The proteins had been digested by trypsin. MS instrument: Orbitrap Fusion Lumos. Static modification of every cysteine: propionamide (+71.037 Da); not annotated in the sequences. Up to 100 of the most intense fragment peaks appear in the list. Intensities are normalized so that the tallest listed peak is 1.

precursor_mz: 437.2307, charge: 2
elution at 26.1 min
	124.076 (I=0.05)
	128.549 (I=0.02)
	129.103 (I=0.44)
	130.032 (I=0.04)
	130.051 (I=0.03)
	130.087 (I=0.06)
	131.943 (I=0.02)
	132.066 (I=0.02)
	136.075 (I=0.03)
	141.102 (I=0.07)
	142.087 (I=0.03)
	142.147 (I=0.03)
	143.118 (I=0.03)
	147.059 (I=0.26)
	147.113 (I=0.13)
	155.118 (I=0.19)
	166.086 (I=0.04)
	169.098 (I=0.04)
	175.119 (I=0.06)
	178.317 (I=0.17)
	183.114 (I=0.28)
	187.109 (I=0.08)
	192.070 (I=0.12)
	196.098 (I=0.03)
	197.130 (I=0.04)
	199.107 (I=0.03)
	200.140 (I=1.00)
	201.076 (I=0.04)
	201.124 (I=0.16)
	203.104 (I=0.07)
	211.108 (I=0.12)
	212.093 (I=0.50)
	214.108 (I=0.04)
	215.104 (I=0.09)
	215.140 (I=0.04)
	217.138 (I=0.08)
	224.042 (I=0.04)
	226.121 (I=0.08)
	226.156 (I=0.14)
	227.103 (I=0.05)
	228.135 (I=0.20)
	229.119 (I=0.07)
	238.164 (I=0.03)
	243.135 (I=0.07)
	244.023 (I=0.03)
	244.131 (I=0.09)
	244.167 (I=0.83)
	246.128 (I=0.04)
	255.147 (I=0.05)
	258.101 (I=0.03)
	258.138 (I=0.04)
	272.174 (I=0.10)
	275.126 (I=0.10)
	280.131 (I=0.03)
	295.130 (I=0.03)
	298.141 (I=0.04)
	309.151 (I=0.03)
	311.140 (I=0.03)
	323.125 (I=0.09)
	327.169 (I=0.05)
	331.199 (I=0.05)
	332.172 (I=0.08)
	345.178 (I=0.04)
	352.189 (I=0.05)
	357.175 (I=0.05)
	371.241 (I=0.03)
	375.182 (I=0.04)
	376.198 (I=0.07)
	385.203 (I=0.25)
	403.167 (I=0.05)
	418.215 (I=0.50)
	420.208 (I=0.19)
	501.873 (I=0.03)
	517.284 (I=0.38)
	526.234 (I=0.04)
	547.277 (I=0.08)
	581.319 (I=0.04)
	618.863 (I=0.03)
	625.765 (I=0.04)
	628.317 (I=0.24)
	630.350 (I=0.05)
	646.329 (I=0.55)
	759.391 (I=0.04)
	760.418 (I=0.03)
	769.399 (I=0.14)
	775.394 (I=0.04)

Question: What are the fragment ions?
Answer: 147.113 y1; 244.167 y2; 418.215 y3; 517.284 y4; 646.329 y5; 228.135 b2; 357.175 b3; 129.103 y1-H2O; 130.087 y1-NH3; 226.156 y2-H2O; 628.317 y5-H2O; 211.108 b2-NH3; 200.140 a2; 201.124 internal EV-CO; 215.140 internal LE-CO; 229.119 internal EV; 243.135 internal LE; 403.167 internal EVC

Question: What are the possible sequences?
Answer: NLEVCPK
Confidence: fairly high, 95%
Lower-ranked matches: n/a

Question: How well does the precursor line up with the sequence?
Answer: From the calculated m/z, 437.2286, an error of +4.9 ppm follows.

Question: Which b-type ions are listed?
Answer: b2 and b3.